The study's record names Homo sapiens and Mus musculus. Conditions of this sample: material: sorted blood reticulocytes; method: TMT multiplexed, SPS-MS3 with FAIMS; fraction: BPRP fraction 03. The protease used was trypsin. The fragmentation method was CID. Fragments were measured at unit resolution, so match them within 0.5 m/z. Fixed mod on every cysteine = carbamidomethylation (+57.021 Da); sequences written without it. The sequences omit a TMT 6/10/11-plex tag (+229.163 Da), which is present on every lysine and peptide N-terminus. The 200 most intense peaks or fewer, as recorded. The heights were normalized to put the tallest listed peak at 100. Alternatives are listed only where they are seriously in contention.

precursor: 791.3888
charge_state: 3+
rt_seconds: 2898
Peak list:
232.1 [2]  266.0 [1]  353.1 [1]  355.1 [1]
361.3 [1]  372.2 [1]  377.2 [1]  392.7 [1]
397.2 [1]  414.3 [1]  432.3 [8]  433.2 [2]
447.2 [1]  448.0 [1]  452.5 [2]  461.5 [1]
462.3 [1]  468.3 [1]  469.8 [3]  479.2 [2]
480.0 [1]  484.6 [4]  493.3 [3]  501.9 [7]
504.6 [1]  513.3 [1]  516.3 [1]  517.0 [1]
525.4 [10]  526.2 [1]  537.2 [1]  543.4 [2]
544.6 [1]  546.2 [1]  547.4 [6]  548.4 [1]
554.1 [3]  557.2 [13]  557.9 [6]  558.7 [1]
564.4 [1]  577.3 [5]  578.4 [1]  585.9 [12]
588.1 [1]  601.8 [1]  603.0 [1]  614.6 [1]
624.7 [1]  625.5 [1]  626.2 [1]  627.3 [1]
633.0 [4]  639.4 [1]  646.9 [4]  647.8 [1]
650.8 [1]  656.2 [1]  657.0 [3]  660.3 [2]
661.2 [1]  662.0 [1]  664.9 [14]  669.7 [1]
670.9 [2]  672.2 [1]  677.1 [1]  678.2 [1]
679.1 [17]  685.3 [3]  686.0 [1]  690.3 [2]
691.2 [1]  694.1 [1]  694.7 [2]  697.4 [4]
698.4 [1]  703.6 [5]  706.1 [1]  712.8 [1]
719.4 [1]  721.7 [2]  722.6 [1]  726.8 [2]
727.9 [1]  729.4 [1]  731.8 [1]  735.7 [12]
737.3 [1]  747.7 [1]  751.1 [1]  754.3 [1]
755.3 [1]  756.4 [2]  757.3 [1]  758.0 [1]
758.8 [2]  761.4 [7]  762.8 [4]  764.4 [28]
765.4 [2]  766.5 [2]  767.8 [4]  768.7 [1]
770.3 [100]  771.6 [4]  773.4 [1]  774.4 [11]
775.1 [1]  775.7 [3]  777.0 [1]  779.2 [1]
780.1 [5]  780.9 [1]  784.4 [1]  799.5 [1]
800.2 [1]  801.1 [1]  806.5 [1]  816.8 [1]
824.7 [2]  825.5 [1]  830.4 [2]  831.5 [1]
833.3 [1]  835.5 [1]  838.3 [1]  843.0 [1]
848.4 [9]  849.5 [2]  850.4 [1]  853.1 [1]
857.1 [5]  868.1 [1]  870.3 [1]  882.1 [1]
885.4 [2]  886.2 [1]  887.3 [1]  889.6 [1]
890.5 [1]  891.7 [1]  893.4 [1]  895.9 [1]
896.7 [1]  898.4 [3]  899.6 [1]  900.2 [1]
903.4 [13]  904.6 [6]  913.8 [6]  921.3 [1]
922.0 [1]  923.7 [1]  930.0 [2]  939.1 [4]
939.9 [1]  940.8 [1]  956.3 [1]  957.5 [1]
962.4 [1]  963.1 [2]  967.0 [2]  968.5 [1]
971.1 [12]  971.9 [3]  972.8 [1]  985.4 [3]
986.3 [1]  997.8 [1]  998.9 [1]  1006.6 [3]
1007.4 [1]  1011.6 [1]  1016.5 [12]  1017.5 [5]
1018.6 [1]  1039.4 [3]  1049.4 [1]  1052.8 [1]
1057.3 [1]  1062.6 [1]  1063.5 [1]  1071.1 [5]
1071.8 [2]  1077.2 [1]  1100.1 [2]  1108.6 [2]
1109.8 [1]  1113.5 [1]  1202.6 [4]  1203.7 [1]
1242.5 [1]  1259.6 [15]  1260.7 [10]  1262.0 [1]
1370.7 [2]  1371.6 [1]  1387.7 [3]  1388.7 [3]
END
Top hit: M(+15.99)AELASHQGWLENIDAEGR (99%)
Modifications: oxidation on M1; Error: +0.7 ppm; Matched intensity: 37%; Backbone bonds with an ion: 15 of 18; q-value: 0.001; Organism: Mus musculus; Observed mass: 2371.145 Da; Order not shown by the fragments: M1-E3, G18-R19
Identified fragments: 679.1 -> b10++; 1259.6 -> y11; 903.4 -> y8; 557.2 -> b8++; 1016.5 -> y9; 585.9 -> b9++; 735.7 -> b11++; 971.1 -> b15++; 774.4 -> y7; 1260.7 -> y11 isotope; 848.4 -> b6; 432.3 -> y4; 761.4 -> b5; 547.4 -> y5; 577.3 -> b3; 1071.1 -> b17++; 857.1 -> b13++; 1017.5 -> y9 isotope; 762.8 -> y13++; 1202.6 -> y10; 493.3 -> b7++; 1006.6 -> b16++; 898.4 -> y16++; 985.4 -> b7; 1387.7 -> y12; 232.1 -> y2; 690.3 -> b4; 885.4 -> y8-H2O; 830.4 -> b6-H2O; 849.5 -> b6 isotope; 433.2 -> y4 isotope; 1203.7 -> y10 isotope; 986.3 -> b7 isotope; 548.4 -> y5 isotope; 578.4 -> b3 isotope; 886.2 -> y8-H2O isotope; 831.5 -> b6-H2O isotope; 691.2 -> b4 isotope